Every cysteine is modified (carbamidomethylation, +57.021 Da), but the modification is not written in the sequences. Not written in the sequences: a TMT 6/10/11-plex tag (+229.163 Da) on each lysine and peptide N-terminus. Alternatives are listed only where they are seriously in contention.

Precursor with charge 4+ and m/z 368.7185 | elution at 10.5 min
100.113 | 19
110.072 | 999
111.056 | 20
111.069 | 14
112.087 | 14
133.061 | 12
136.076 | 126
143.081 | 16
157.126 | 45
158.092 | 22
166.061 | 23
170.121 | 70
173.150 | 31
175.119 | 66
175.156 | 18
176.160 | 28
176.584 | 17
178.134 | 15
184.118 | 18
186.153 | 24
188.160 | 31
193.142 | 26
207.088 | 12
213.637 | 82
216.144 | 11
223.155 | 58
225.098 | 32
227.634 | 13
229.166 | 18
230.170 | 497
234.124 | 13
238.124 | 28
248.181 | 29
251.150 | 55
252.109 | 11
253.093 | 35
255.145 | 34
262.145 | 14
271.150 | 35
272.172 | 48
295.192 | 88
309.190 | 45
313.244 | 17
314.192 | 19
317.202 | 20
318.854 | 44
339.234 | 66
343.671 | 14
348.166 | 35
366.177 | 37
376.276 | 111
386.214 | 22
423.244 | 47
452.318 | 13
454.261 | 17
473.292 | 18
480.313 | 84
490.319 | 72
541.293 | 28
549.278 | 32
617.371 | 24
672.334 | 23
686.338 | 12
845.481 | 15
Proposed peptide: HLHLDHNK (confidence 99%)
Elemental formula: C60[13C]8H108N18[15N]2O16 | Monoisotopic mass: 1470.8461 Da | Precursor error: -0.8 ppm | Intensity explained: 63% | Cleavages seen: 6 of 7 | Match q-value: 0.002 | From protein: Keratocan (KERA, O60938) | Measured neutral mass: 1470.845 Da
Labelled peaks:
110.072  H immonium
230.170  cleaved tag
376.276  y1
480.313  b2
490.319  y2
339.234  a1
223.155  int LH-CO
251.150  int LH
423.244  b5^2
309.190  b3^2
366.177  int HLD
253.093  int DH
225.098  int DH-CO
617.371  b3
314.192  y3^2
184.118  b1^2
473.292  y2-NH3
845.481  b5
452.318  a2
252.109  int HN

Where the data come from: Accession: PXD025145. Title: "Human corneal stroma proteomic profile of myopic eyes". Sample source (organism): Homo sapiens. Lenticule stroma pooled, SDT lysis, FASP trypsin digestion, TMT labelling (6 channels), high-pH reversed-phase fractionation; nano-LC C18, Q Exactive positive mode, data-dependent top-10 HCD. Sample details: run type: fraction series; material: corneal stroma tissue (surgical lenticule); clinical group: myopia; tmt channels: low myopia (3 pools) and high myopia (3 pools); fraction: fraction 8. The protein sample was treated with trypsin for digestion. Precursors were fragmented using HCD; instrument: Q Exactive.